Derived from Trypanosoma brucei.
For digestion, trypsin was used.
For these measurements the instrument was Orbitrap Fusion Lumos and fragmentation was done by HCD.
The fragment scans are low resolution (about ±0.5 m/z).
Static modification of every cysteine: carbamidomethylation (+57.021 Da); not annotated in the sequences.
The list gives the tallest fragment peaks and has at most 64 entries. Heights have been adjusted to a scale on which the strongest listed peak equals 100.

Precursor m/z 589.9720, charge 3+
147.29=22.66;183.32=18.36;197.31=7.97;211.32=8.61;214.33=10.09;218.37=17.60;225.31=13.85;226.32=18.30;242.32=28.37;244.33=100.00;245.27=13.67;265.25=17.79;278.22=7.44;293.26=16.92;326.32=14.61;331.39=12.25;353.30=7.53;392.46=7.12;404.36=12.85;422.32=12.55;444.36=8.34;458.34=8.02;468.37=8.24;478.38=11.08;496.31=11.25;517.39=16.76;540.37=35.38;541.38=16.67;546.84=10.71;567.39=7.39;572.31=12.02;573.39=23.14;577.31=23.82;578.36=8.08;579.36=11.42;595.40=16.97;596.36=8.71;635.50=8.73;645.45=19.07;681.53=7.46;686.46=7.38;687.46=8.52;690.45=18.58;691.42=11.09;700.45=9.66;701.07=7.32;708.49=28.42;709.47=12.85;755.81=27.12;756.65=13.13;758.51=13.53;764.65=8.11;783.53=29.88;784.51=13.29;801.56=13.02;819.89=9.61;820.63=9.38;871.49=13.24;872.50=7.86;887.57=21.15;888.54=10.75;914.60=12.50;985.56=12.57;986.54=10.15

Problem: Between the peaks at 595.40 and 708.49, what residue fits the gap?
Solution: Delta = 113.09; match: leucine or isoleucine (L/I) (residue mass 113.08).

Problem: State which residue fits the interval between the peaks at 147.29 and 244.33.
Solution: gap=97.04; residue=proline (P); residue mass=97.05

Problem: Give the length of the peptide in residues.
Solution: 16 residues in total.

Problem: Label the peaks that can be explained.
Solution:
147.29 y1
244.33 y2
458.34 y4
573.39 y5
686.46 y6
783.53 y7
392.46 y7 2+
687.46 y12 2+
496.31 b5
595.40 b6
708.49 b7
871.49 b8
985.56 b9
278.22 y5-H2O 2+
690.45 b7-H2O
468.37 a5
567.39 a6
596.36 b6 isotope
709.47 b7 isotope
784.51 y7 isotope
872.50 b8 isotope

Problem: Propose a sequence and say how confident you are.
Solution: EGAHTVLYNPIDVDPK
Confidence: near certain

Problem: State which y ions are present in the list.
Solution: y1, y2, y4, y5, y6, y7 and y12.

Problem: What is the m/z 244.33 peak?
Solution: The peak at m/z 244.33 comes from y2, that is, the last 2 residues (PK), charge 1+.

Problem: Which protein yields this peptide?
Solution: Uncharacterized protein (Tb09.160.3260, Q38F77), residues 206 to 221.